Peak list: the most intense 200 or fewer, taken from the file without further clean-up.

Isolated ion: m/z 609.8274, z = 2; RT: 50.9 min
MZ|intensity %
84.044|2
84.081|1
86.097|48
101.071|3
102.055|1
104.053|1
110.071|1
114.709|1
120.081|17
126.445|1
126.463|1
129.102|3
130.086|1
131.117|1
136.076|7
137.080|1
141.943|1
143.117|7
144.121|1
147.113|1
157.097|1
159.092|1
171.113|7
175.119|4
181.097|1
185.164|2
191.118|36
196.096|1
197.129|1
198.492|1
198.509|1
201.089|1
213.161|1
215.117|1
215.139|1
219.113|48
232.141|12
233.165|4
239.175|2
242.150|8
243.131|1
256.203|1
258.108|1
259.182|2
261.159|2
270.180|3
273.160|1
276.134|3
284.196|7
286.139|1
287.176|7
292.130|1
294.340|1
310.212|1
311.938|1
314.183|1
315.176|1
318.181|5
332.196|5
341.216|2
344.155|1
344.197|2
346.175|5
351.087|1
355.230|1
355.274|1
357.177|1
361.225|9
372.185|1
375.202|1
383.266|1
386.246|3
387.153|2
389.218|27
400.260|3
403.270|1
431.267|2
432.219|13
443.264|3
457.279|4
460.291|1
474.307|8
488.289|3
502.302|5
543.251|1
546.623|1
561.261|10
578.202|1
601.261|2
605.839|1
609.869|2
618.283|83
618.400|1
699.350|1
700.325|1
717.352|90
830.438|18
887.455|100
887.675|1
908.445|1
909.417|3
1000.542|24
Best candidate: AFIGIVGEAEGR
Confidence: high
Calculated mass: 1217.6404 Da | Precursor mass error: -0.2 ppm | Intensity explained: 86% | Source protein: GB1/RHD3-type G domain-containing protein (SEY1, A0A8S8ZF01) | Position in protein: 555-566 | Taxon: Sordaria macrospora | Observed mass: 1217.640 Da | Order taken from the database: A1-F2, A9-E10
Fragment ions: 84.044 imm E-H2O, 86.097 imm L/I, 102.055 imm E, 120.081 imm F, 129.102 internal VG-CO, 143.117 internal IG-CO, 144.121 internal IG-CO isotope, 157.097 internal VG, 171.113 internal IG, 175.119 y1, 185.164 internal IV-CO, 191.118 a2, 201.089 internal EA, 213.161 internal IV, 215.117 y2-NH3, 219.113 b2, 232.141 y2, 233.165 internal FI-CO, 258.108 internal GEA, 261.159 internal FI, 270.180 internal GIV, 284.196 internal IGI, 286.139 internal VGE, 314.183 b3-H2O, 318.181 internal FIG, 332.196 b3, 344.155 y3-NH3, 357.177 internal VGEA, 361.225 a4, 383.266 internal IGIV, 387.153 internal GEAE, 389.218 b4, 431.267 internal FIGI, 432.219 y4, 474.307 a5, 502.302 b5, 543.251 y5-H2O, 561.261 y5, 601.261 y6-NH3, 618.283 y6, 700.325 y7-NH3, 717.352 y7, 830.438 y8, 887.455 y9, 1000.542 y10

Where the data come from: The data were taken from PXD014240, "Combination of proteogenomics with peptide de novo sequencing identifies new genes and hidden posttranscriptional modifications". The analysed material came from Sordaria macrospora. Experimental condition: strain: R19027 (wild type); genotype: wild type; genome: PRJNA391581; material: mycelium; time: 7 days; medium: BMM liquid medium; method: trypsin digestion, pH 8. Proteins were cut into peptides with trypsin.